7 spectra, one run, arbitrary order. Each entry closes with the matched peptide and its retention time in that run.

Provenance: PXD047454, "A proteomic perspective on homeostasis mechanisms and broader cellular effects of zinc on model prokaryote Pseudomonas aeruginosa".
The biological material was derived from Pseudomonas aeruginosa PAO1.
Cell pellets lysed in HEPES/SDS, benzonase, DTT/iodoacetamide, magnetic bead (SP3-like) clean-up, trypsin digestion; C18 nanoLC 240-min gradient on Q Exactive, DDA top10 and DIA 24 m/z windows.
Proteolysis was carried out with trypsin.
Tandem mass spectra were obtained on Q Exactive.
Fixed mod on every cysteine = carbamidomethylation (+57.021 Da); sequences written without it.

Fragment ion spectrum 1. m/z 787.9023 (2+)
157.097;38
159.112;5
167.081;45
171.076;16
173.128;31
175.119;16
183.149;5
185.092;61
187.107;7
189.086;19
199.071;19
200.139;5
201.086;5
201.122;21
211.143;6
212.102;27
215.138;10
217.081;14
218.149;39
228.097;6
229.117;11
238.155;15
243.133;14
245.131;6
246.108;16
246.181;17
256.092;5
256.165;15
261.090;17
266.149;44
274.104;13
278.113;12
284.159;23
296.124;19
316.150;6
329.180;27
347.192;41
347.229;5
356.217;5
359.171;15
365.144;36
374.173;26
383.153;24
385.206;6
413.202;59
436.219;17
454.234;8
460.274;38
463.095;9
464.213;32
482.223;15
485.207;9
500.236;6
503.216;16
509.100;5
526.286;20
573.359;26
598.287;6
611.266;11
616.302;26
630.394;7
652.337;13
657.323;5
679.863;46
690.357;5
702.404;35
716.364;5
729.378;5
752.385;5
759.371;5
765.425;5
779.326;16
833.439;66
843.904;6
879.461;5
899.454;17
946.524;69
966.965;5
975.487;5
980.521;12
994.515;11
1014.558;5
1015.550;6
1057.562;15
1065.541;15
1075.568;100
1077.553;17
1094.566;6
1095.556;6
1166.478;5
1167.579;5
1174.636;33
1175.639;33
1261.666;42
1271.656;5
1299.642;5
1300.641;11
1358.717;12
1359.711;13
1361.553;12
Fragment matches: 218.15 y2, 347.19 y3, 460.27 y4, 573.36 y5, 702.40 y6, 833.44 y7, 946.52 y8, 1075.57 y9, 1174.64 y10, 1261.67 y11, 1358.72 y12, 679.86 y12²⁺, 217.08 b2, 500.24 b5, 200.14 y2-H2O, 201.12 y2-NH3, 329.18 y3-H2O, 1057.56 y9-H2O, 199.07 b2-H2O, 296.12 b3-H2O, 383.15 b4-H2O, 482.22 b5-H2O, 611.27 b6-H2O, 189.09 a2, 157.10 internal SP-CO, 159.11 internal SV-CO, 167.08 internal SP-H2O, 185.09 internal SP, 187.11 internal SV, 201.09 internal EA, 215.14 internal EI-CO, 229.12 internal VE, 243.13 internal EI, 245.13 internal IM, 261.09 internal ME, 266.15 internal PSV-H2O, 284.16 internal PSV, 316.15 internal SVE, 356.22 internal ELI, 374.17 internal EIM, 413.20 internal PSVE, 503.22 internal EIME, 526.29 internal PSVEI, 657.32 internal PSVEIM, 1175.64 y10 isotope, 1359.71 y12 isotope
Possible sequences:
- ESPSVEIMELIEAK, confident, 99%
Probable second peptide in the scan: MKDDEWFDVVNTNLNSLYR, charge 3, m/z 787.04; its peaks: 175.12 y1, 652.34 y5, 765.43 y6, 879.46 y7, 1166.48 b9
RT: 187.4 min

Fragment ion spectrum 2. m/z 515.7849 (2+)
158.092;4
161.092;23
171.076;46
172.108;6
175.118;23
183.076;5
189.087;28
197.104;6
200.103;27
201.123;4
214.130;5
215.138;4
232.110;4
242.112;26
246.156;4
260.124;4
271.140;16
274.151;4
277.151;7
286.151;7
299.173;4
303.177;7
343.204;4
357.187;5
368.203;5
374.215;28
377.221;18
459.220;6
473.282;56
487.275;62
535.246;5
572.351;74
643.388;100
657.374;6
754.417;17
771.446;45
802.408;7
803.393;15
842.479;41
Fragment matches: 175.12 y1, 303.18 y2, 374.22 y3, 473.28 y4, 572.35 y5, 643.39 y6, 771.45 y7, 842.48 y8, 189.09 b2, 260.12 b3, 459.22 b5, 158.09 y1-NH3, 286.15 y2-NH3, 357.19 y3-NH3, 754.42 y7-NH3, 171.08 b2-H2O, 242.11 b3-H2O, 161.09 a2, 172.11 internal AQ-CO, 200.10 internal AQ, 271.14 internal AQA, 299.17 internal QAV
Possible sequences:
- STAQAVVAQR, confident, 99%
RT: 29.5 min

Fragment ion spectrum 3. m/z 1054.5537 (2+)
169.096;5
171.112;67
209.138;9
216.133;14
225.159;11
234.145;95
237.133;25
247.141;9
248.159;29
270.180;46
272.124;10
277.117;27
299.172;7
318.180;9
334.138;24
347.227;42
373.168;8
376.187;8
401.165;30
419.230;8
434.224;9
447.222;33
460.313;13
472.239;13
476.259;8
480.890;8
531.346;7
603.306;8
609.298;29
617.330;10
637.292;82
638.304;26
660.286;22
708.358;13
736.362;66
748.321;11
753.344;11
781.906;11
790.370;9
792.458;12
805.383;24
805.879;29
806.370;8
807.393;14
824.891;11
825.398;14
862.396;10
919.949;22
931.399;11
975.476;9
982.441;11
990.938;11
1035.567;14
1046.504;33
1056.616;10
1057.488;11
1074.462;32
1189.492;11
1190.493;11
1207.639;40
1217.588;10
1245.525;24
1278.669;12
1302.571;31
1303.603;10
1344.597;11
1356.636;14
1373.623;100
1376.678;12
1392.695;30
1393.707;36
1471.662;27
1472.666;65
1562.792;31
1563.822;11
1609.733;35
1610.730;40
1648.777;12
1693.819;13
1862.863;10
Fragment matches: 234.15 y2, 347.23 y3, 460.31 y4, 531.35 y5, 792.46 y7, 1035.57 y9, 1207.64 y11, 1278.67 y12, 1392.70 y13, 1562.79 y15, 781.91 y15²⁺, 919.95 y17²⁺, 171.11 b2, 270.18 b3, 603.31 b6, 1648.78 b16, 824.89 b16²⁺, 216.13 y2-H2O, 318.18 internal AVF, 334.14 internal FEG, 376.19 internal VFE, 447.22 internal AVFE, 825.40 b16²⁺ isotope, 1393.71 y13 isotope
Possible sequences:
- VAVFEGLNAGDKDFNALISK, confident, 99%
RT: 163.3 min

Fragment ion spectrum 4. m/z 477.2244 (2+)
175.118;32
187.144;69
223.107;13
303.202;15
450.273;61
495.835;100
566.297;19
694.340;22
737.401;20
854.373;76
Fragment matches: 303.20 y3, 450.27 y4, 694.34 y6, 854.37 y7
Possible sequences:
- VCEDFGVK, confident, 99%
RT: 60.5 min

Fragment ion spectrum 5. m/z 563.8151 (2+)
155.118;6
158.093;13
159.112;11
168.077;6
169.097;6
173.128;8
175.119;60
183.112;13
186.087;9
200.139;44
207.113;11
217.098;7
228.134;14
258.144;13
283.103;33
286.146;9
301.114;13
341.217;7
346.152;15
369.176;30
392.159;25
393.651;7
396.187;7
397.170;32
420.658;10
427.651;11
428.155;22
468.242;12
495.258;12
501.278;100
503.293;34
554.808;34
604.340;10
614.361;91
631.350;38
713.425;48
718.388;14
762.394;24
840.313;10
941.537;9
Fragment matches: 175.12 y1, 501.28 y5, 614.36 y6, 713.43 y7, 941.54 y9, 186.09 b2, 301.11 b3, 168.08 b2-H2O, 283.10 b3-H2O, 396.19 b4-H2O, 397.17 b4-NH3, 495.26 b5-H2O, 158.09 a2, 554.81 parent-H2O²⁺, 169.10 internal PA
Possible sequences:
- QGDLVLPAGTR, confident, 99%
RT: 78.0 min

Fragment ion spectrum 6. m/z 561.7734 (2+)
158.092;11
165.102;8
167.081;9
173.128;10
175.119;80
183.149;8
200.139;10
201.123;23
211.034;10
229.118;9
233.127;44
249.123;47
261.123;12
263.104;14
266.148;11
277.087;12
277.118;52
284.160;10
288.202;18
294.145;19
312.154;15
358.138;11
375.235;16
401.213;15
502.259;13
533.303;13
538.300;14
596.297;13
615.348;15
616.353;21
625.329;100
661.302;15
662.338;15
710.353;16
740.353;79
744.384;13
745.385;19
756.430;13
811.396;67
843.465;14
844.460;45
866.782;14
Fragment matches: 175.12 y1, 288.20 y2, 375.24 y3, 538.30 y4, 625.33 y5, 740.35 y6, 811.40 y7, 312.15 b3, 158.09 y1-NH3, 294.15 b3-H2O, 284.16 a3, 173.13 internal SI-CO, 201.12 internal SI
Possible sequences:
- [Gln->pyro-Glu]-QSIADSYSIR, confident, 99%
RT: 102.5 min

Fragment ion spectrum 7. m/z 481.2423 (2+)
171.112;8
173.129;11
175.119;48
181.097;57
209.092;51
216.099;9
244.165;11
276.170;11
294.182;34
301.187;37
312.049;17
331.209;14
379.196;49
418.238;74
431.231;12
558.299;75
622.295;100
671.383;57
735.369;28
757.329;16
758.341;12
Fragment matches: 175.12 y1, 331.21 y3, 418.24 y4, 622.30 y6, 735.37 y7, 558.30 y6-CH4SO, 671.38 y7-CH4SO, 209.09 b2-H2O, 379.20 b4-H2O, 171.11 internal LG
Possible sequences:
- EPLGM[Oxidation]SGVR, confident, 99%
RT: 33.7 min